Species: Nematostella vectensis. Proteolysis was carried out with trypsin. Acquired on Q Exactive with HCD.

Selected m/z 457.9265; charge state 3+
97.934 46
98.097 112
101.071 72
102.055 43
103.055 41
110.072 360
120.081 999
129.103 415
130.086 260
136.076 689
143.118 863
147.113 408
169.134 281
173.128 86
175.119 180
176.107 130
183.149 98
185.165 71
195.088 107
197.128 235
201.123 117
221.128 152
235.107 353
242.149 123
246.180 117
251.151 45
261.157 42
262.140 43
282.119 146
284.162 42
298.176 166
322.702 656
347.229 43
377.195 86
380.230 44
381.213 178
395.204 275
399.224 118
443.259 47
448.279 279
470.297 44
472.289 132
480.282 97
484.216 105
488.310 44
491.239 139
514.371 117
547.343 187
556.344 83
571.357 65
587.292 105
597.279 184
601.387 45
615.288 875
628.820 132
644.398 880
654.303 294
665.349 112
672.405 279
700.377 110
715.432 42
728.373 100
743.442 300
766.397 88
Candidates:
1. HGSLYGLPVTTVK, 0.99
Modifications: none
Theoretical neutral mass: 1370.7558 Da
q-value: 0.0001
Observed mass: 1370.758 Da
Residues whose order the peaks leave open: H1-G2, Y5-G6
Fragment ions: {"110.072": "imm H", "129.103": "y(1)-H2O", "130.086": "y(1)-NH3", "136.076": "imm Y", "147.113": "y(1)", "169.134": "internal-PV-CO", "173.128": "internal-SL-CO", "195.088": "b(2)", "197.128": "internal-PV", "201.123": "internal-SL", "246.180": "y(2)", "282.119": "b(3)", "298.176": "internal-PVT", "322.702": "y(6)(2+)", "347.229": "y(3)", "377.195": "b(4)-H2O", "395.204": "b(4)", "399.224": "internal-PVTT", "448.279": "y(4)", "480.282": "y(9)-H2O(2+)", "547.343": "y(5)", "587.292": "a(6)", "597.279": "b(6)-H2O", "615.288": "b(6)", "644.398": "y(6)", "700.377": "a(7)", "728.373": "b(7)"}